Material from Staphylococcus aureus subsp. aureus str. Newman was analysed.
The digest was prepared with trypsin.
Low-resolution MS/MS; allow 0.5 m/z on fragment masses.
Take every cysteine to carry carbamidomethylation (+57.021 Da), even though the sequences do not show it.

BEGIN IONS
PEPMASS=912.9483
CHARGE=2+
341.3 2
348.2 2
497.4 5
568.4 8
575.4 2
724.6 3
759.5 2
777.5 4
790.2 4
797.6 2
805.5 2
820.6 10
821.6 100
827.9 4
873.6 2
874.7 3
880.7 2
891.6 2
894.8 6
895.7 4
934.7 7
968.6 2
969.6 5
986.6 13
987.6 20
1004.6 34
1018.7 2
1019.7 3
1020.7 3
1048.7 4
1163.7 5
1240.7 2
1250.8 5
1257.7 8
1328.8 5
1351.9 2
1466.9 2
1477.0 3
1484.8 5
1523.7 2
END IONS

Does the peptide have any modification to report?
Yes, the following: a heavy SILAC label on K19.

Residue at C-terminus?
K (lysine).

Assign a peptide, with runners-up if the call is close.
GLMGDTSDNIPGVAGVGEK[+8.0142]
Estimated confidence: almost certain

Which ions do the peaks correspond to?
497.4 = y(5), 568.4 = y(6), 724.6 = y(8), 821.6 = y(9), 934.7 = y(10), 1048.7 = y(11), 1163.7 = y(12), 1250.8 = y(13), 827.9 = y(17)++, 575.4 = b(6), 777.5 = b(8), 891.6 = b(9), 1004.6 = b(10), 1257.7 = b(13), 1328.8 = b(14), 1484.8 = b(16), 759.5 = b(8)-H2O, 986.6 = b(10)-H2O, 987.6 = b(10)-NH3, 1240.7 = b(13)-NH3

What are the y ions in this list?
y5, y6, y8, y9, y10, y11, y12, y13 and y17.

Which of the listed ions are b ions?
b6, b8, b9, b10, b13, b14 and b16.

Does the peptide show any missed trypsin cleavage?
Count: 0.